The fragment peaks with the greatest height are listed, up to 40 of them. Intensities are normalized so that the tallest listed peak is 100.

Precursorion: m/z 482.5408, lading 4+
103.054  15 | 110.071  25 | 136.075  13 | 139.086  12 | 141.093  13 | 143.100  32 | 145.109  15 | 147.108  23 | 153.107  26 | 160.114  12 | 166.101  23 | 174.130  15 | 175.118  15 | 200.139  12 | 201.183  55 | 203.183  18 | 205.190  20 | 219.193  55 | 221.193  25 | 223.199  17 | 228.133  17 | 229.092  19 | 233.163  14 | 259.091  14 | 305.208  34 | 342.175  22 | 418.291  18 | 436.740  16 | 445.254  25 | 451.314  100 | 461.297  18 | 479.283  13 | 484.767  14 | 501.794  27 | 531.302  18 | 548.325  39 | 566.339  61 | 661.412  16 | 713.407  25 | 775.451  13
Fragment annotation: y(1) 451.314, y(2) 566.339, y(3) 713.407, b(2) 548.325, b(3) 661.412, b(4) 775.451, b(5)(2+) 445.254, b(6)(2+) 501.794, b(2)-NH3 531.302, b(5)-NH3(2+) 436.740, int LNN 342.175, cleaved tag 305.208
Peptide matches: {"DK[iTRAQ8plex]LNNLVLFDK[iTRAQ8plex]": "99%"}
Modifications: an iTRAQ 8-plex tag on K2 and an iTRAQ 8-plex tag on K11 | Chemical formula: C74[13C]14H147N21[15N]2O24 | Precursor error: -3.0 ppm | Cleavages seen: 8 of 10 | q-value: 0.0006 | Order taken from the database: D1-K2, V7-L8

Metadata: Protease for the digest: trypsin. The instrument was Q Exactive.